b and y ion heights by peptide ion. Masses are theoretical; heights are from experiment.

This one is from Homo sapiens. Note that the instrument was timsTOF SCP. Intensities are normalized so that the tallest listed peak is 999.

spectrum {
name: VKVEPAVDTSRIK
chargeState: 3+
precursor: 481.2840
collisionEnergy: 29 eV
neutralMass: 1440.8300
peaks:
228.171,178 = b2
260.197,146 = y2
302.692,259 = y5 2+
327.239,278 = b3
360.206,289 = y6 2+
409.740,405 = y7 2+
416.298,321 = y3
445.259,289 = y8 2+
456.282,346 = b4
493.785,642 = y9 2+
503.330,386 = y4
553.334,57 = b5
591.828,283 = b11 2+
604.378,535 = y5
607.841,313 = y11 2+
624.372,367 = b6
671.888,181 = y12 2+
719.405,999 = y6
818.473,459 = y7
889.510,232 = y8
986.563,203 = y9
}

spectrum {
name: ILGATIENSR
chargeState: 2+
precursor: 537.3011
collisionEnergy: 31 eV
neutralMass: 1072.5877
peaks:
227.175,250 = b2
262.151,273 = y2
284.197,322 = b3
355.234,156 = b4
376.194,254 = y3
456.282,166 = b5
505.237,554 = y4
618.321,431 = y5
719.368,240 = y6
790.405,359 = y7
847.427,999 = y8
960.511,176 = y9
}

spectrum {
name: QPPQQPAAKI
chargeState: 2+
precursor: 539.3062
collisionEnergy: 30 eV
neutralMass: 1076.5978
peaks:
226.119,421 = b2
260.197,379 = y2
323.171,312 = b3
331.234,354 = y3
402.271,278 = y4
451.230,426 = b4
499.324,999 = y5
579.289,261 = b5
627.382,354 = y6
755.441,653 = y7
818.416,375 = b8
852.494,624 = y8
949.547,245 = y9
}